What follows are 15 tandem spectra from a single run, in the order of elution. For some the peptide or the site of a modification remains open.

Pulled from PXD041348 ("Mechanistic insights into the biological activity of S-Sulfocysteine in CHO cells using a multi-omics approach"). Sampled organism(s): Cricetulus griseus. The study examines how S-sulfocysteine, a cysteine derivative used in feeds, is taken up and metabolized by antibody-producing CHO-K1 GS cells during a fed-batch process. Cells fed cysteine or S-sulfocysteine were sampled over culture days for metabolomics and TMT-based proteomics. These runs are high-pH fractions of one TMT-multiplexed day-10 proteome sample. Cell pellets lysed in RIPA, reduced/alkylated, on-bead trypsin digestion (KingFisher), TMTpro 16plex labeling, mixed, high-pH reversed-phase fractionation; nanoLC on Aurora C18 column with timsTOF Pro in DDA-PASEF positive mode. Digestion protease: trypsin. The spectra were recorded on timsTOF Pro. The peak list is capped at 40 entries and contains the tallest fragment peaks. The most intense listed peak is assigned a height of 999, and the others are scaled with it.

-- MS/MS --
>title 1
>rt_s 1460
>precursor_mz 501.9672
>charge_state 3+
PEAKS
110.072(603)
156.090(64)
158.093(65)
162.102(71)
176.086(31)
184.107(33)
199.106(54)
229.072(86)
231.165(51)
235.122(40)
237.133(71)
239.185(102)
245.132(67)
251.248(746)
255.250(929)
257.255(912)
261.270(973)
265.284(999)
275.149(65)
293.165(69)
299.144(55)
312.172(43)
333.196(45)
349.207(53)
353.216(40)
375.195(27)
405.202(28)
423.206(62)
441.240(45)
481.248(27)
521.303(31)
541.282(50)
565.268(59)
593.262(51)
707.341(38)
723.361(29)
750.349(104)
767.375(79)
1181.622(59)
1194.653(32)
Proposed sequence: (tmtpro)-K(tmtpro)PETQHR - very likely
Fragment assignments: {"110.072": "imm(H)", "158.093": "y1-NH3", "312.172": "y2", "375.195": "y6-H2O^2", "423.206": "y3-NH3", "541.282": "y4", "750.349": "y6-NH3", "767.375": "y6"}

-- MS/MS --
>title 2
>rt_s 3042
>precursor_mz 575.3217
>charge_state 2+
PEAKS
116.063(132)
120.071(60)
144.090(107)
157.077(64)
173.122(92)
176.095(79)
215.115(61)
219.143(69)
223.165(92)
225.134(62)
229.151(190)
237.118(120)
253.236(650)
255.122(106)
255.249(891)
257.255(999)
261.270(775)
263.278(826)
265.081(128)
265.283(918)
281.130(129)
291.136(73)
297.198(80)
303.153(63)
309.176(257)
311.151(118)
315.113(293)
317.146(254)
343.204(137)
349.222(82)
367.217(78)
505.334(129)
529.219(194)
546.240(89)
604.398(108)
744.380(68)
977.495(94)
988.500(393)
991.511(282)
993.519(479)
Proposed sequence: (tmtpro)-TVVPGC(cam)GR - very likely
Fragment assignments: {"215.115": "y2-NH3", "505.334": "b2", "529.219": "y5-NH3", "546.240": "y5", "604.398": "b3", "744.380": "y7"}

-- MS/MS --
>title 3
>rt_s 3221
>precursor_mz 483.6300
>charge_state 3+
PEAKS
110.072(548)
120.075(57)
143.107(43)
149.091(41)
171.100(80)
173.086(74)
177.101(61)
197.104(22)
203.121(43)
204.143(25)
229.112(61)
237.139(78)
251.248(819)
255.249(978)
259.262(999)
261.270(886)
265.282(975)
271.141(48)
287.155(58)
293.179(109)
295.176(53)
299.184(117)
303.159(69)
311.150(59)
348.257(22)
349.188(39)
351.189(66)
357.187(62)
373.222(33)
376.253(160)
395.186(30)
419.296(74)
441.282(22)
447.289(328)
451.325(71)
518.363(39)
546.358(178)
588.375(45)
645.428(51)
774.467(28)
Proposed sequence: (tmtpro)-AAVVESHK(tmtpro) - near certain
Fragment assignments: {"110.072": "imm(H)", "348.257": "a1", "376.253": "b1", "419.296": "a2", "447.289": "b2", "451.325": "y1", "518.363": "a3", "546.358": "b3", "588.375": "y2", "645.428": "b4", "774.467": "b5"}

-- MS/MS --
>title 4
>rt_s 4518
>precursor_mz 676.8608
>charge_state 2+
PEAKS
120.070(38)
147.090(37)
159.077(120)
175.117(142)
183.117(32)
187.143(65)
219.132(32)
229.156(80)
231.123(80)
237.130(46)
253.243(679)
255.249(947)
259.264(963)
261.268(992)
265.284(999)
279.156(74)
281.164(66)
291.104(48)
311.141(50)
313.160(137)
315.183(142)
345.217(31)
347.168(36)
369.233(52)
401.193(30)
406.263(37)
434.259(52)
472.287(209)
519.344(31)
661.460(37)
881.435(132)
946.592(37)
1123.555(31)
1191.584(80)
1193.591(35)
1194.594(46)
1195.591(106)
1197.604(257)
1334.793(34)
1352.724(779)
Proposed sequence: (tmtpro)-TLC(cam)SDLSPR - very likely
Fragment assignments: {"175.117": "y1", "406.263": "b1", "472.287": "y4", "519.344": "b2", "881.435": "b5"}

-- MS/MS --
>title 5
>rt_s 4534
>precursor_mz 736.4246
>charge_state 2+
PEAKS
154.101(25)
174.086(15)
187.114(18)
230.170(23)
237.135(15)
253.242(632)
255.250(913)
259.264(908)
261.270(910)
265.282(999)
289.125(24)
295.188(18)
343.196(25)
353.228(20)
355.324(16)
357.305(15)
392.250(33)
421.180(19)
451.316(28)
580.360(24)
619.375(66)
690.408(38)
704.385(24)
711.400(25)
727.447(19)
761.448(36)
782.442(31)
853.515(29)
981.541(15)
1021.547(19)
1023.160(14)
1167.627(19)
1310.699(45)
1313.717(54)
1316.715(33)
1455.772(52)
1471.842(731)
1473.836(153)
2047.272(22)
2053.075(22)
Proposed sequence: (tmtpro)-SVQAAMEK(tmtpro) - very likely
Fragment assignments: {"392.250": "b1", "451.316": "y1", "580.360": "y2", "619.375": "b3", "690.408": "b4", "711.400": "y3", "761.448": "b5", "782.442": "y4", "981.541": "y6", "1021.547": "b7", "1471.842": "precursor"}

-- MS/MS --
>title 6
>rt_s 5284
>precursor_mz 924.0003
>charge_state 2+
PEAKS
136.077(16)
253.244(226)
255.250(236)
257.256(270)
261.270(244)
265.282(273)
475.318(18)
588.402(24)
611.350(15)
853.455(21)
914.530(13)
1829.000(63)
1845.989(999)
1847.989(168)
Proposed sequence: (tmtpro)-AVLGYADNQC(cam)K(tmtpro) - very likely
Fragment assignments: {"136.077": "imm(Y)", "475.318": "b2", "588.402": "b3", "611.350": "y2", "853.455": "y4"}

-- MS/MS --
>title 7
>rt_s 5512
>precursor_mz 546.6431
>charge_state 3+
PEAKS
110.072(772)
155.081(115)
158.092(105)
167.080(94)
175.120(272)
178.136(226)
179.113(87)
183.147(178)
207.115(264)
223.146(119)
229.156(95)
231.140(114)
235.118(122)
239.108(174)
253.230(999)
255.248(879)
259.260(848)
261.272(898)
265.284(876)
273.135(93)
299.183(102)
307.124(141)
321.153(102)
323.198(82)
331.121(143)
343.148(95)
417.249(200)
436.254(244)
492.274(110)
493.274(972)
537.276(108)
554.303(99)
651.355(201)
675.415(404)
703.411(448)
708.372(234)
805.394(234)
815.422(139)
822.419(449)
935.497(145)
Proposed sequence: (tmtpro)-MGPLINGPHLER - near certain
Fragment assignments: {"110.072": "imm(H)", "158.092": "y1-NH3", "175.120": "y1", "417.249": "y3", "436.254": "b1", "493.274": "b2", "537.276": "y4-NH3", "554.303": "y4", "651.355": "y5", "675.415": "a4", "703.411": "b4", "708.372": "y6", "805.394": "y7-NH3", "822.419": "y7", "935.497": "y8"}

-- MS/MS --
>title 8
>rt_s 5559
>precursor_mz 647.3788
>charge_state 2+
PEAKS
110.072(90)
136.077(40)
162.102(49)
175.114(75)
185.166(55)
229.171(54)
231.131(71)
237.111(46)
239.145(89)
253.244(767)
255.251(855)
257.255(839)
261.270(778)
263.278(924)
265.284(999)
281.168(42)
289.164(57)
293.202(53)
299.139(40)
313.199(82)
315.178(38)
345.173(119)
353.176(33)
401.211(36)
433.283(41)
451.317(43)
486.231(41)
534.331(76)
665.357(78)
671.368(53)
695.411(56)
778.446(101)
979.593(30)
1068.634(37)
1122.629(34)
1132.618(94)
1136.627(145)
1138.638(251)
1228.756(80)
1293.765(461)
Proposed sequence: (tmtpro)-QTMLVLER - very likely
Fragment assignments: {"534.331": "b2", "665.357": "b3", "778.446": "b4"}

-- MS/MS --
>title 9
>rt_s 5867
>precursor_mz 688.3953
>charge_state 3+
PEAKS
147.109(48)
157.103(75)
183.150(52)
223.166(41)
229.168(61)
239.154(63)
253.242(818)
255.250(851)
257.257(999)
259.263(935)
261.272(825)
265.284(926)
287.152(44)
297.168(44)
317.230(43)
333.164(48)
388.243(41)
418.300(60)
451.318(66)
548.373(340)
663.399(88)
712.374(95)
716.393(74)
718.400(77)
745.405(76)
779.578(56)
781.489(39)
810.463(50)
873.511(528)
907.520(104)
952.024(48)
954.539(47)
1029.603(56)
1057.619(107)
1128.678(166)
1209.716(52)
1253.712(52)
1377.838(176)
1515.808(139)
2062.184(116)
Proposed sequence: (tmtpro)-SRPIDPSVPFDPK(tmtpro) - near certain
Fragment assignments: {"451.318": "y1", "548.373": "y2", "663.399": "y3", "810.463": "y4", "873.511": "b5", "907.520": "y5", "1253.712": "b9", "1515.808": "b11"}

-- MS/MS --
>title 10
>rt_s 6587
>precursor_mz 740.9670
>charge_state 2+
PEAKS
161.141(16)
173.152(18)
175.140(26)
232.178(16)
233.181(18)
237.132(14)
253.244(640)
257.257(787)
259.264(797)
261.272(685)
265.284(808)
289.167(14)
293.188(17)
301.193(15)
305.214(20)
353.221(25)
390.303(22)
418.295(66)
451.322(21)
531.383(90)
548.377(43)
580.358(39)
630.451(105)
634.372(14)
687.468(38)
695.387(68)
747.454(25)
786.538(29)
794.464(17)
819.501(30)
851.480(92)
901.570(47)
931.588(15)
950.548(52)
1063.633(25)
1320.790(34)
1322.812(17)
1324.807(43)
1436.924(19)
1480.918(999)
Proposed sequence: (tmtpro)-LLVGVDEK(tmtpro) - very likely
Fragment assignments: {"305.214": "cleaved tag", "390.303": "a1", "418.295": "b1", "451.322": "y1", "531.383": "b2", "580.358": "y2", "630.451": "b3", "687.468": "b4", "695.387": "y3", "786.538": "b5", "794.464": "y4", "851.480": "y5", "901.570": "b6", "950.548": "y6", "1063.633": "y7", "1480.918": "precursor"}

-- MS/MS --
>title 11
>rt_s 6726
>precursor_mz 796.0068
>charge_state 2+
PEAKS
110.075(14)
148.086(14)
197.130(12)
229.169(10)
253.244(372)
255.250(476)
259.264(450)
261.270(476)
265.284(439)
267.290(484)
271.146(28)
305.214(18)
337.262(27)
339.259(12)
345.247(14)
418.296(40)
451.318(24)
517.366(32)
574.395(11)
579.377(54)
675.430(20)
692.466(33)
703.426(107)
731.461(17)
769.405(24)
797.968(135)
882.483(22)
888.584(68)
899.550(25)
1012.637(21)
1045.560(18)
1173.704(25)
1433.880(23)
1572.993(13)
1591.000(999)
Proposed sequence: (tmtpro)-LVGEPVLGAK(tmtpro) - very likely
Fragment assignments: {"305.214": "cleaved tag", "418.296": "b1", "451.318": "y1", "517.366": "b2", "574.395": "b3", "579.377": "y3", "675.430": "y4-NH3", "692.466": "y4", "703.426": "b4", "888.584": "y6", "899.550": "b6", "1012.637": "b7", "1173.704": "y9", "1591.000": "precursor"}

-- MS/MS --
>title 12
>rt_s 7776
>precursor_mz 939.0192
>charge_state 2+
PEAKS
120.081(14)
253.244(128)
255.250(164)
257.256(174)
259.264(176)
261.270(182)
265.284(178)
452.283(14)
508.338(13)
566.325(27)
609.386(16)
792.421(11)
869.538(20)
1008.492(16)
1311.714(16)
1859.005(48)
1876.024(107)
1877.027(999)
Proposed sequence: (tmtpro)-FNPETDFLTGK(tmtpro) - very likely
Fragment assignments: {"120.081": "imm(F)", "452.283": "b1", "508.338": "y2", "566.325": "b2", "609.386": "y3", "792.421": "b4", "869.538": "y5", "1008.492": "b6", "1311.714": "y9", "1877.027": "precursor"}

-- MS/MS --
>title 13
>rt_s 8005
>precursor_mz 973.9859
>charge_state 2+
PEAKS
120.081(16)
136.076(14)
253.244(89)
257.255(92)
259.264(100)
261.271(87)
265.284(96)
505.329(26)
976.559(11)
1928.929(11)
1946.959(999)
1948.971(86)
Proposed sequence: (tmtpro)-SLPC(cam)FEPYEFTPR - toss-up
Fragment assignments: {"120.081": "imm(F)", "136.076": "imm(Y)", "505.329": "b2", "1946.959": "precursor"}

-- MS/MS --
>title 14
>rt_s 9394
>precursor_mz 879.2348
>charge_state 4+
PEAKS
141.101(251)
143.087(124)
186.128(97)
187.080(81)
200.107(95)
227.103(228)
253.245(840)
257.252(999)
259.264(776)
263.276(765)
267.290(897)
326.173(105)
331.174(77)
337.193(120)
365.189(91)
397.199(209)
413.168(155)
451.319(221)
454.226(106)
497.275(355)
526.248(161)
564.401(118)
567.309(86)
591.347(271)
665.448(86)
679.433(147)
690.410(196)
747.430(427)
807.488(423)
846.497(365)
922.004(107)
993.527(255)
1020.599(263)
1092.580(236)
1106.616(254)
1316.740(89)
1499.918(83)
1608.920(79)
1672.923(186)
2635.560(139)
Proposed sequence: (tmtpro)-TGQVGVM(ox)LPEVQLPEGELPAQAAAGADLK(tmtpro) - very likely
Fragment assignments: {"326.173": "internal PEV", "413.168": "internal PEGE", "451.319": "y1", "454.226": "internal PEVQ", "526.248": "internal PEGEL", "564.401": "y2", "567.309": "internal PEVQL", "591.347": "b3", "679.433": "y3", "690.410": "b4", "747.430": "b5", "807.488": "y5", "846.497": "b6", "993.527": "b7", "1020.599": "y8", "1106.616": "b8", "1316.740": "y11", "1608.920": "b13-CH4SO", "1672.923": "b13"}

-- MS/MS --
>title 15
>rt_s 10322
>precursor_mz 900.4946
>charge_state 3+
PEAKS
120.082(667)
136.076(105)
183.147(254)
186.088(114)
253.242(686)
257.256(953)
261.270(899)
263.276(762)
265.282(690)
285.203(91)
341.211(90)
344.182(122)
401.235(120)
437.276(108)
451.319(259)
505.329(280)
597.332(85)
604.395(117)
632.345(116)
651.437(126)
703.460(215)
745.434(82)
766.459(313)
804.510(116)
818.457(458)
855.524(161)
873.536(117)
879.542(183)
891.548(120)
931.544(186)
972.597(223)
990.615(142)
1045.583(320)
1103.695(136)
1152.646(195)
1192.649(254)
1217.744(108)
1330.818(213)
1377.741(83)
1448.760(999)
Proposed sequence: (tmtpro)-TVPTDINFANAVSDALDSLK(tmtpro) - near certain
Fragment assignments: {"120.082": "imm(F)", "451.319": "y1", "505.329": "b2", "651.437": "y3", "766.459": "y4", "818.457": "b5", "879.542": "y5", "931.544": "b6", "1045.583": "b7", "1152.646": "y8", "1192.649": "b8", "1377.741": "b10", "1448.760": "b11"}